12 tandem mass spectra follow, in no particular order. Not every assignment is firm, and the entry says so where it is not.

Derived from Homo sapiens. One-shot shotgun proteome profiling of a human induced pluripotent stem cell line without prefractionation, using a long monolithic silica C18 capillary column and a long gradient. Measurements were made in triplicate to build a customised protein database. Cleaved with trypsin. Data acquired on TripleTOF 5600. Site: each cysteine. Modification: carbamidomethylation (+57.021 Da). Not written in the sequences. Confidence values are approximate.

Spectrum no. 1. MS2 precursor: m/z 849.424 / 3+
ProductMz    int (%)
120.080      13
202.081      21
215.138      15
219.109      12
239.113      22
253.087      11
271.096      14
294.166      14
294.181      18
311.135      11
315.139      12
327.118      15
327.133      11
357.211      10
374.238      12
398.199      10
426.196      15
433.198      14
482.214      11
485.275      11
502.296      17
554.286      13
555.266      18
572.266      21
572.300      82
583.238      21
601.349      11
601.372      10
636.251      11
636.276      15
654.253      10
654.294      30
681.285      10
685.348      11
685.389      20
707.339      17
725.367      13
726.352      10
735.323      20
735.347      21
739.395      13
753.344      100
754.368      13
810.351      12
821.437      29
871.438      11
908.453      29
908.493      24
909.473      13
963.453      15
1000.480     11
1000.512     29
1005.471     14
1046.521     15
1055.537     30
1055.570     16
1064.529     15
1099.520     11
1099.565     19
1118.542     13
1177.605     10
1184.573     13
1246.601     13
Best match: THTQDAVPLTLGQEFSGYVQQVK
Match confidence: firm, 99%
Labelled peaks:
ion	m/z
imm F	120.080
b2	239.113
y3-NH3	357.211
y3	374.238
y4-NH3	485.275
y4	502.296
b5	583.238
y5	601.372
b6-H2O	636.276
b6	654.294
y12²⁺	685.348
b7-H2O	735.347
b7	753.344
y7	821.437
y8	908.493
b10-H2O	1046.521
y9	1055.537
b10	1064.529
b11	1177.605
y10	1184.573

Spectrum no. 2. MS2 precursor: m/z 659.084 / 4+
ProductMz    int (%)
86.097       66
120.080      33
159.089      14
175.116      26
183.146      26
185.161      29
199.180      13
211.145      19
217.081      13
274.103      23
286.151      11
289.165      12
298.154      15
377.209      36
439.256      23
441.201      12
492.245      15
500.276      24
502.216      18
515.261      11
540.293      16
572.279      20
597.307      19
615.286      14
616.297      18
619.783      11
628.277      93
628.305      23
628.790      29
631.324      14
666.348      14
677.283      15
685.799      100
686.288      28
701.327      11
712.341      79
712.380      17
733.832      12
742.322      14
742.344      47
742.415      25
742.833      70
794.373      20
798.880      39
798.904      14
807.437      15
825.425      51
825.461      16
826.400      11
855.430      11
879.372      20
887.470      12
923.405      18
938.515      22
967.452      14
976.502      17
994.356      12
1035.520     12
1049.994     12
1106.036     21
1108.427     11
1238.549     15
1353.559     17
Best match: LVPLLDTGDIIIDGGNSEYRDTTR
Match confidence: good, 90%
Labelled peaks:
ion	m/z
imm L/I	86.097
y1	175.116
a2	185.161
int. PL	211.145
int. DT	217.081
int. DTG	274.103
y3	377.209
int. PLLD	439.256
y4	492.245
y11-NH3²⁺	619.783
y11²⁺	628.277
y5-NH3	631.324
y12-NH3²⁺	677.283
y12²⁺	685.799
y13-NH3²⁺	733.832
y13²⁺	742.344
y6-NH3	794.373
y14²⁺	798.880
y15²⁺	855.430
y7-NH3	923.405
y20²⁺	1106.036
y11-NH3	1238.549
y12-NH3	1353.559

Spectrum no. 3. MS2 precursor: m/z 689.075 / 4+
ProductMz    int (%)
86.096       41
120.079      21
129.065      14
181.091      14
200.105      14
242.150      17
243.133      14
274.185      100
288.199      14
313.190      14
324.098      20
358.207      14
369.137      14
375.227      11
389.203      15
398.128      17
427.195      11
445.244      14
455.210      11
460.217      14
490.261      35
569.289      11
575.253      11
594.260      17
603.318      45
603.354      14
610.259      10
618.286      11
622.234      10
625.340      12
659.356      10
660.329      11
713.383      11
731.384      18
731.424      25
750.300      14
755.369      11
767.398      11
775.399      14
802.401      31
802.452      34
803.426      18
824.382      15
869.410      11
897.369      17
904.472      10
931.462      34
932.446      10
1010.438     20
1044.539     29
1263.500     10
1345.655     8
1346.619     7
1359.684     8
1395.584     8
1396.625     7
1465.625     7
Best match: YCGQLQM(ox)IQEQISNLEAQITDVR
Match confidence: good, 90%
Labelled peaks:
ion	m/z
imm L/I	86.096
y2	274.185
b2	324.098
y4	490.261
y5	603.354
y6-H2O	713.383
y7	802.452
b7	897.369
b8	1010.438
b11	1395.584

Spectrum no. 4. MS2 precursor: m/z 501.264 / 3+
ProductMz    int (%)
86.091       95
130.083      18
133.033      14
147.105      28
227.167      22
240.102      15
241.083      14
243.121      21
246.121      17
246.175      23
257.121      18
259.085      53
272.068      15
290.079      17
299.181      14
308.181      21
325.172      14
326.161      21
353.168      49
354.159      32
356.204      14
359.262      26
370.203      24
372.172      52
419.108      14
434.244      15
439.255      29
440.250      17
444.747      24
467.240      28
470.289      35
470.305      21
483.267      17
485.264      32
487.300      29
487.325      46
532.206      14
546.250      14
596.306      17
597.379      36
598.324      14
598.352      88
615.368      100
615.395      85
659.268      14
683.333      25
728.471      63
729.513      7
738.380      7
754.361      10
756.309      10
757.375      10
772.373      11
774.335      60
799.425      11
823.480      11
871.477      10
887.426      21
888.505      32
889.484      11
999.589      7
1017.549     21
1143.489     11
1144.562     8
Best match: EELLECIQQLVK
Match confidence: firm, 99%
Labelled peaks:
ion	m/z
b2-H2O	241.083
b3-H2O	354.159
y3	359.262
b3	372.172
y7²⁺	444.747
y4-NH3	470.305
b4	485.264
y4	487.325
y5-NH3	598.352
y6	728.471
b6-H2O	756.309
b6	774.335
y7-NH3	871.477
b7	887.426
y7	888.505
y8	1017.549

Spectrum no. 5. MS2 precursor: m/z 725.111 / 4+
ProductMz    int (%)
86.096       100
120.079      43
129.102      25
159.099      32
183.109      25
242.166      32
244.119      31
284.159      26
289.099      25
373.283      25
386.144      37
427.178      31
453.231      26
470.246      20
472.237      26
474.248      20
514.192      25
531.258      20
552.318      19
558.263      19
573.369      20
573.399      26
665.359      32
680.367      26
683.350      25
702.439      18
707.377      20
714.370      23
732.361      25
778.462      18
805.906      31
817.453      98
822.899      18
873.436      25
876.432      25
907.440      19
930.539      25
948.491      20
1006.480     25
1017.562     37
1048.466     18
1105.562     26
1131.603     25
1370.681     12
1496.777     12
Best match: GVSLPLGFTFSFPCQQNSLDESILLK
Match confidence: good, 90%
Labelled peaks:
ion	m/z
imm L/I	86.096
imm F	120.079
a2	129.102
y3	373.283
int. PCQ	386.144
y5	573.399
y6	702.439
y7	817.453
y14²⁺	822.899
y8	930.539
y9	1017.562
y10	1131.603
y12-NH3	1370.681

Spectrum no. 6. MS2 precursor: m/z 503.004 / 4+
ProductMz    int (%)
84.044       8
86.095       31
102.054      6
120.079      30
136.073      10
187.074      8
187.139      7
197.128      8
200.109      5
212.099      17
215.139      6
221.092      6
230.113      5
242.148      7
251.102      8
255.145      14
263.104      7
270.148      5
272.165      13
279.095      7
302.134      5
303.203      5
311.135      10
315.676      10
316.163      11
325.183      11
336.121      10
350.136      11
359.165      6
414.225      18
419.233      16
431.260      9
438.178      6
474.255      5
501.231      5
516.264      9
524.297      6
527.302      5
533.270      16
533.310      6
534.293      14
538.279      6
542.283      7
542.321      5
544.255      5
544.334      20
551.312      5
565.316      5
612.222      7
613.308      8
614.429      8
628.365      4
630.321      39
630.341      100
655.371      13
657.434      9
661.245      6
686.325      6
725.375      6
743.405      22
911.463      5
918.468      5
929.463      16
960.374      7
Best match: LTQAQIFDYGEIPNFPR
Match confidence: good, 90%
Labelled peaks:
ion	m/z
imm E-H2O	84.044
imm L/I	86.095
imm E	102.054
imm F	120.079
imm Y	136.073
b2-H2O	197.128
int. PN	212.099
b2	215.139
int. YG	221.092
int. TQ	230.113
int. QI	242.148
int. DY-CO	251.102
y2-NH3	255.145
y2	272.165
int. DY	279.095
y5²⁺	315.676
b3-H2O	325.183
int. PNF	359.165
b4	414.225
y3	419.233
y4-NH3	516.264
y4	533.270
b5	542.283
y5-NH3	613.308
y5	630.341
b6	655.371
y12-H2O²⁺	725.375
y6	743.405
y8-H2O	911.463
y8	929.463

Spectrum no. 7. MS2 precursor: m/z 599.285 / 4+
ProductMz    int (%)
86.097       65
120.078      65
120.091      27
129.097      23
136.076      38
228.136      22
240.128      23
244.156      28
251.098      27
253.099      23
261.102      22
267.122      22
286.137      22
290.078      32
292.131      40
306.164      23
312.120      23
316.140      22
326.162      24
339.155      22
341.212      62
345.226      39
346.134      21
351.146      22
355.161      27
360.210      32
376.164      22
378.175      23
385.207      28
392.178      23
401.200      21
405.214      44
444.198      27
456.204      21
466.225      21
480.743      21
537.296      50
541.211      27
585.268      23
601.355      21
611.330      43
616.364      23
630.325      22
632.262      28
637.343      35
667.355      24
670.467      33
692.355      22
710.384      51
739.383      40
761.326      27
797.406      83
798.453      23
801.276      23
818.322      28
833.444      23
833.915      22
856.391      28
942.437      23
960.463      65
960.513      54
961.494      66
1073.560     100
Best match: SGQQACEGVGSFLLYSVHEGIR
Match confidence: good, 90%
Labelled peaks:
ion	m/z
imm L/I	86.097
imm F	120.078
imm Y	136.076
int. EGV	286.137
y5²⁺	306.164
y3	345.226
y8²⁺	480.743
y9²⁺	537.296
y5	611.330
y11²⁺	667.355
y6	710.384
y13²⁺	739.383
y7	797.406
b8-NH3	801.276
b8	818.322
y8	960.463
y9	1073.560

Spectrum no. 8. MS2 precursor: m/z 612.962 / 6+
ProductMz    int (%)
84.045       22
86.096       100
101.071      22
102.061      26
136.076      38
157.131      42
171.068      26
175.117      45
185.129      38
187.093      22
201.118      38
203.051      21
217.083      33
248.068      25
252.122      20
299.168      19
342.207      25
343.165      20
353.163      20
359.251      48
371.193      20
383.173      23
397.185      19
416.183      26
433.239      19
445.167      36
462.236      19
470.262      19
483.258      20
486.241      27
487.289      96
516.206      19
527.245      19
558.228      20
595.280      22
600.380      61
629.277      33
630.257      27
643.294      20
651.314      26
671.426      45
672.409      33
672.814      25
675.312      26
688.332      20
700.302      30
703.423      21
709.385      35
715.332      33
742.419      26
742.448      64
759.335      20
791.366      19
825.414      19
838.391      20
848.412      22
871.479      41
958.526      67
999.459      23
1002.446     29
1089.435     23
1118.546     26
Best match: LADDVDLEQVANETHGHVGADLAALCSEAALQAIR
Match confidence: good, 90%
Labelled peaks:
ion	m/z
imm E-H2O	84.045
imm L/I	86.096
imm Q	101.071
a2	157.131
y1	175.117
b2	185.129
int. QVA	299.168
y3-NH3	342.207
int. LEQ	371.193
y4-NH3	470.262
y4	487.289
y5	600.380
b6	629.277
y6	671.426
y7	742.448
y8	871.479
y9	958.526
b9	999.459
y10	1118.546

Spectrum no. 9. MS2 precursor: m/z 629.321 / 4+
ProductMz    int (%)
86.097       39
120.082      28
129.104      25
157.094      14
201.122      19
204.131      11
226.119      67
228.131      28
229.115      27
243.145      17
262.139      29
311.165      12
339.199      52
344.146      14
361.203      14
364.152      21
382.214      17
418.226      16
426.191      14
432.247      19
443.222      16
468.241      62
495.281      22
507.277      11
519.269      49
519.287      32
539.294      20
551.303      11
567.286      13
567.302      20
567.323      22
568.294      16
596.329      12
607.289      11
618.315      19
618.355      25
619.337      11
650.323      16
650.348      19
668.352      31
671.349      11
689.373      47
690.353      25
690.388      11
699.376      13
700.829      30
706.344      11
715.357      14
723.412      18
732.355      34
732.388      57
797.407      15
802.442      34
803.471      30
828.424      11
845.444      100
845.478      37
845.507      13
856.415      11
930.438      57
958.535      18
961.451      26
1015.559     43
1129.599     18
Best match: GVPQIEVTFDIDANGILNVSAVDK
Match confidence: good, 90%
Labelled peaks:
ion	m/z
imm L/I	86.097
imm F	120.082
a2	129.104
y2	262.139
int. DID	344.146
y3	361.203
int. TFD	364.152
b4	382.214
y4	432.247
y5	519.269
y6	618.355
y7-NH3	715.357
b7	723.412
y7	732.388
y8	845.478
y10	1015.559
y11	1129.599

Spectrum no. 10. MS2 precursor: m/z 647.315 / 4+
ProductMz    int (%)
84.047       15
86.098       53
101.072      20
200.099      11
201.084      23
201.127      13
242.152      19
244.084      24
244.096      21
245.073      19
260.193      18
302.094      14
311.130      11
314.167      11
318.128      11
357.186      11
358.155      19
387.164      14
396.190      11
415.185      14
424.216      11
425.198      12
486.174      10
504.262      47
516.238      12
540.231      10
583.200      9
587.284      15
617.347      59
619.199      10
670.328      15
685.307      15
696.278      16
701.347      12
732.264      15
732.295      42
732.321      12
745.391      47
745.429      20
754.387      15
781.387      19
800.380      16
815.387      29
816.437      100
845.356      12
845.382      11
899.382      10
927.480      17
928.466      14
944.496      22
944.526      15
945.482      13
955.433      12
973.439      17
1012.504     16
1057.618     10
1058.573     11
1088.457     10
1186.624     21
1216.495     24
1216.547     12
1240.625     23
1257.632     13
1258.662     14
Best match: LDGETTDLQDQIAELQAQIDELK
Match confidence: firm, 99%
Labelled peaks:
ion	m/z
imm L/I	86.098
int. QA	200.099
int. AE	201.084
a2	201.127
int. DE	245.073
y2	260.193
int. DGE	302.094
int. IAE	314.167
int. TTD	318.128
b4	415.185
y4	504.262
b5	516.238
y5	617.347
b7	732.295
y6	745.391
y7	816.437
b8	845.382
y8-NH3	927.480
y8	944.496
b9-H2O	955.433
b9	973.439
b10	1088.457
y10	1186.624
b11	1216.547
y11-NH3	1240.625

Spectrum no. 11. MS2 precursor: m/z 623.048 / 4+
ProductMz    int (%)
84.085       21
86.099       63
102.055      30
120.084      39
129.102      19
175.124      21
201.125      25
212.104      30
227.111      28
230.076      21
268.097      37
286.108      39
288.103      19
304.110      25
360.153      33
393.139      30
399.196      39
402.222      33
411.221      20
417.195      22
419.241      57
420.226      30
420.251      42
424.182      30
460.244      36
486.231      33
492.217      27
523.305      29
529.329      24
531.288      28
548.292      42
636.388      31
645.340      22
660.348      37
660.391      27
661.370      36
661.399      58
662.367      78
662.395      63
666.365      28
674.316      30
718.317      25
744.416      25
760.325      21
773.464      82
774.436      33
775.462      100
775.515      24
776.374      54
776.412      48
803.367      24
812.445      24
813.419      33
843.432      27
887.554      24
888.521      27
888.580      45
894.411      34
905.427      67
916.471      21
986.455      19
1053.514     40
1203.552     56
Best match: DNYVPEVSALDQEIIEVDPDTK
Match confidence: good, 90%
Labelled peaks:
ion	m/z
imm L/I	86.099
imm E	102.055
y1-H2O	129.102
b2	230.076
b3	393.139
y4	460.244
b4	492.217
b6	718.317
y7	803.367
y8	916.471
b11	1203.552

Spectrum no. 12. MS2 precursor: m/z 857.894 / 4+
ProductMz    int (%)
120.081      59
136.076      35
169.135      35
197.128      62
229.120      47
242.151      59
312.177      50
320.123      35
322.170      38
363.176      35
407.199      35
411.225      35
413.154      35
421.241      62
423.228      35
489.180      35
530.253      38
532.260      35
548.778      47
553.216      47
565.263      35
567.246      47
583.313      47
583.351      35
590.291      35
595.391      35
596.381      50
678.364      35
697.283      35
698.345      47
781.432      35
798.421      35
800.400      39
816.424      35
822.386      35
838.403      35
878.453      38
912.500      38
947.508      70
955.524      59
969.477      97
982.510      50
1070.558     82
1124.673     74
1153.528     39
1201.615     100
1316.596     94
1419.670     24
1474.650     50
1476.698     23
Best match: SSYLNIVGLVGSIDNDFCGTDMTIGTDSALHR
Match confidence: tentative, 60%
Labelled peaks:
ion	m/z
imm F	120.081
imm Y	136.076
y2	312.177
b3-H2O	320.123
b5	565.263
y6	698.345
b8-H2O	816.424
y8-H2O	838.403
b9	947.508
y10	1070.558
y11	1201.615